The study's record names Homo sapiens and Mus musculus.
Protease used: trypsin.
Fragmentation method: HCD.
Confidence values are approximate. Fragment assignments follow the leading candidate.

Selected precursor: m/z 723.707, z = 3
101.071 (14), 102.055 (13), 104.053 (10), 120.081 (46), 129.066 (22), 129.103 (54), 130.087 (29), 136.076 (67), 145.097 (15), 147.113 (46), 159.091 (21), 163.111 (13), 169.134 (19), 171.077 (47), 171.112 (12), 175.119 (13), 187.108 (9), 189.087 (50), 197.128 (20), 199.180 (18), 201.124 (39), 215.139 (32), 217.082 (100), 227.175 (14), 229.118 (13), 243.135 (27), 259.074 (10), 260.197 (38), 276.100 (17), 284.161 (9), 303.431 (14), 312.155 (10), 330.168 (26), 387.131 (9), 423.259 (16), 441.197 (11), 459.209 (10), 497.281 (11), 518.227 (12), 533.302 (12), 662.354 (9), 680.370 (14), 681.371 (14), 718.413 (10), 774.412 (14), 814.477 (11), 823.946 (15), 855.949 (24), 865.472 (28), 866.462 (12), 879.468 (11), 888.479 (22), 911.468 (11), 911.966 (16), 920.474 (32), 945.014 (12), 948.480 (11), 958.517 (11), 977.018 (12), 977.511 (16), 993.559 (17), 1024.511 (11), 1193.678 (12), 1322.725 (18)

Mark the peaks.
147.113 y1; 260.197 y2; 423.259 y3; 865.472 y7; 993.559 y8; 497.281 y8(2+); 1193.678 y10; 1322.725 y11; 718.413 y12(2+); 855.949 y14(2+); 920.474 y15(2+); 977.018 y16(2+); 217.082 b2; 330.168 b3; 459.209 b4; 129.103 y1-H2O; 130.087 y1-NH3; 888.479 y15-CH4SO(2+); 911.468 y15-H2O(2+); 911.966 y15-NH3(2+); 945.014 y16-CH4SO(2+); 312.155 b3-H2O; 441.197 b4-H2O; 189.087 a2; 201.124 internal SL; 215.139 internal LE-CO; 229.118 internal DL; 243.135 internal LE; 276.100 internal M(+15.99)Q; 518.227 internal LEM(+15.99)Q; 101.071 immonium Q; 102.055 immonium E; 104.053 immonium M; 136.076 immonium Y; 977.511 y16(2+) iso1

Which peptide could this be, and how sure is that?
1. TDLEM(+15.99)QIESLKEELAYLK (prob. 99%)

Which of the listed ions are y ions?
y1, y2, y3, y7, y8, y10, y11, y12, y14, y15 and y16.

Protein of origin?
Keratin, type I cytoskeletal 19 (Krt19, P19001, Mus musculus), residues 201 to 218.